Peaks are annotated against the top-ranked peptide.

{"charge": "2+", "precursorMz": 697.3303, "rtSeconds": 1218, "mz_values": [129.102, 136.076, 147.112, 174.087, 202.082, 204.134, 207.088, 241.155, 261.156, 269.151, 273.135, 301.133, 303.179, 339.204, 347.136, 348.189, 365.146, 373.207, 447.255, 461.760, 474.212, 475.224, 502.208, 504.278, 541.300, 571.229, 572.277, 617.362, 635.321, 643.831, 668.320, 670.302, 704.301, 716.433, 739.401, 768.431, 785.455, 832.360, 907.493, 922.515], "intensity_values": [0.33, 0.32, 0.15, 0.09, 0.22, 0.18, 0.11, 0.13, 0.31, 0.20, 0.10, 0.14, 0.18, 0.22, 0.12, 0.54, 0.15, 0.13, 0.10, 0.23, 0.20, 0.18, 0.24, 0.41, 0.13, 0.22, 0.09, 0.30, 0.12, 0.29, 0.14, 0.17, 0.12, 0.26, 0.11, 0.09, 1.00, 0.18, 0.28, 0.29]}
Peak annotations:
129.102,y1-H2O
136.076,immonium Y
147.112,y1
174.087,a2
202.082,b2
204.134,y2
261.156,y3
347.136,b3-H2O
348.189,y4
365.146,b3
447.255,y5
474.212,b8^2
504.278,y6
617.362,y7
716.433,y8
Hits:
  NSYH(ox)C(cam)VIGVSGGK | 0.75
  something else | 0.25

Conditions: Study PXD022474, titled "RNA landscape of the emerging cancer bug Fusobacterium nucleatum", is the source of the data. Species of origin: Fusobacterium nucleatum subsp. nucleatum ATCC 23726. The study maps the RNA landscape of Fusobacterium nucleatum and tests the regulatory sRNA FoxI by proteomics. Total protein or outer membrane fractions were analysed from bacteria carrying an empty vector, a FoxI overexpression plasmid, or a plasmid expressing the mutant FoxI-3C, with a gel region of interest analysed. The sample: strain: ATCC 23726. Cleaved with trypsin. The mass spectrometer used was Orbitrap Fusion, with HCD as the fragmentation method.